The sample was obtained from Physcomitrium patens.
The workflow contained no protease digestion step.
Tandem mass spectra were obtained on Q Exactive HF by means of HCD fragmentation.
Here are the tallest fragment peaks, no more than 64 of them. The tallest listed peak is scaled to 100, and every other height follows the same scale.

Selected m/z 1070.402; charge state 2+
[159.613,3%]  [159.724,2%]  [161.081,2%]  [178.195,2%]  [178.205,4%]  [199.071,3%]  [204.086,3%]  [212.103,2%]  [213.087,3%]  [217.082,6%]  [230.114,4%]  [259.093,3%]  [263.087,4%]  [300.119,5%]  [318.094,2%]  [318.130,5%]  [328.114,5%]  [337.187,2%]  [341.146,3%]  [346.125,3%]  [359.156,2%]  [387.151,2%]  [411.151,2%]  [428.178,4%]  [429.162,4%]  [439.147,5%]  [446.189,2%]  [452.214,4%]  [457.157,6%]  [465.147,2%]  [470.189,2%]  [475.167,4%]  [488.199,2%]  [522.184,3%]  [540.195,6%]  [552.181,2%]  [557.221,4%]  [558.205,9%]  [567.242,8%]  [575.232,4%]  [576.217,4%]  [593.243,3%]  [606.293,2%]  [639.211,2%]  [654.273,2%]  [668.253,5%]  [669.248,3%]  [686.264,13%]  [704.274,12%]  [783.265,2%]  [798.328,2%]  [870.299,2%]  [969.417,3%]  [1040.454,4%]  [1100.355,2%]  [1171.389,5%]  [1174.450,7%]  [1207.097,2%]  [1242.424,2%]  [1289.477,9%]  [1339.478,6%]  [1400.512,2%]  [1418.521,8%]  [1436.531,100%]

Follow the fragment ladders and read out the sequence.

With m/z 1070.402 and charge 2+, the precursor has a neutral mass of 2138.789 Da.

For the y series, read from the C-terminus and start from water plus a proton (19.018):
y2 263.087: +244.069 = perhaps D + E, or M(+15.99) + P (order unknown)
y4 465.147: +202.060 = perhaps A + M, or C + V, or D + S (order unknown)
y5 552.181: +87.034 = S
y6 639.211: +87.030 = S
y8 783.265: +144.054 = perhaps G + S (order unknown)
y9 870.299: +87.034 = S
y11 1100.355: +230.056 = a gap consistent with D + D
y12 1171.389: +71.034 = A
y13 1242.424: +71.035 = A
y14 1339.478: +97.054 = P
y15 1436.531: +97.053 = P
Going from the last y ion to the whole peptide (MH+): 703.27 = residues not identified by this step

b series, N-terminal residue first, counted from a proton (1.007):
b2 259.093: +258.086 = a gap consistent with E + E
b3 346.125: +87.032 = S
b4 475.167: +129.042 = E
b5 576.217: +101.050 = T
b6 704.274: +128.057 = Q
b? 969.417: +265.143 = perhaps H + K (order unknown)
b? 1040.454: +71.037 = A

Sequence with mass gaps: (258.086 Da)SETQPPAA(230.056 Da)S(144.054 Da)SS(202.060 Da)(244.069 Da).

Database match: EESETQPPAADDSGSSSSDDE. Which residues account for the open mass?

EE accounts for the 258.086 gap (calc. 258.085).
DD accounts for the 230.056 gap (calc. 230.054).
GS accounts for the 144.054 gap (calc. 144.053).
SD accounts for the 202.060 gap (calc. 202.059).
DE accounts for the 244.069 gap (calc. 244.070).
The peptide's calculated mass is 2138.788 Da.

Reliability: confident, 99%
Peaks accounted for:
mz,ion
199.07,internal ES-H2O
212.10,internal TQ-H2O
217.08,internal ES
230.11,internal TQ
259.09,b2
263.09,y2
318.09,internal DDS
318.13,a3
328.11,b3-H2O
337.19,internal PPAA
341.15,internal ETQ-H2O
346.13,b3
359.16,internal ETQ
446.19,internal SETQ
452.21,internal PPAAD
457.16,b4-H2O
465.15,y4
470.19,internal PAADD
475.17,b4
552.18,y5
557.22,internal PAADDS
558.21,b5-H2O
567.24,internal PPAADD
576.22,b5
639.21,y6
686.26,b6-H2O
704.27,b6
783.27,y8
870.30,y9
969.42,b9
1040.45,b10
1100.36,y11
1171.39,y12
1242.42,y13
1339.48,y14
1418.52,y15-H2O
1436.53,y15